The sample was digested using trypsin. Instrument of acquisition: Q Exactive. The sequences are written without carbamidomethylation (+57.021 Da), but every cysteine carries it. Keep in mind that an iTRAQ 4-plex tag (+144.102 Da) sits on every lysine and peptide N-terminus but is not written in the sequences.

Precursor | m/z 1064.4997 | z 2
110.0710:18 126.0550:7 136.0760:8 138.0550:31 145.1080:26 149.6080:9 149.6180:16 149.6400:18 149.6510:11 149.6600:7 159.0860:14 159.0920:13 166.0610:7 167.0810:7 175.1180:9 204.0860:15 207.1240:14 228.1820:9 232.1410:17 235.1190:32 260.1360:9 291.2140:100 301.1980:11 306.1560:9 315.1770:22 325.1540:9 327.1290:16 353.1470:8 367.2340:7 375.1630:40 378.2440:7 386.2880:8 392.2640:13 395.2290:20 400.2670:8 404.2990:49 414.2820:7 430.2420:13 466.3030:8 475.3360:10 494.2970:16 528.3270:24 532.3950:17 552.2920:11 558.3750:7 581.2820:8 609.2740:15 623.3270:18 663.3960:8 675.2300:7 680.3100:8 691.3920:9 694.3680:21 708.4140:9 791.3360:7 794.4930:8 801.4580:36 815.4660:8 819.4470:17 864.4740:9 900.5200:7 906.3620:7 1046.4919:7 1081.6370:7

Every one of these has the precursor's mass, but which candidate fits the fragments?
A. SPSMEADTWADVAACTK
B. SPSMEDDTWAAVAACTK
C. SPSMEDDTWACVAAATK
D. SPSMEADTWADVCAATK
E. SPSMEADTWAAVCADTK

B.

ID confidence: secure
Identified fragments: 291.2140 -> y1 | 392.2640 -> y2 | 552.2920 -> y3 | 623.3270 -> y4 | 694.3680 -> y5 | 864.4740 -> y7 | 232.1410 -> b1 | 791.3360 -> b6 | 906.3620 -> b7 | 301.1980 -> a2 | 675.2300 -> internal PSMEDD | 159.0920 -> imm(W) | 145.1080 -> intact tag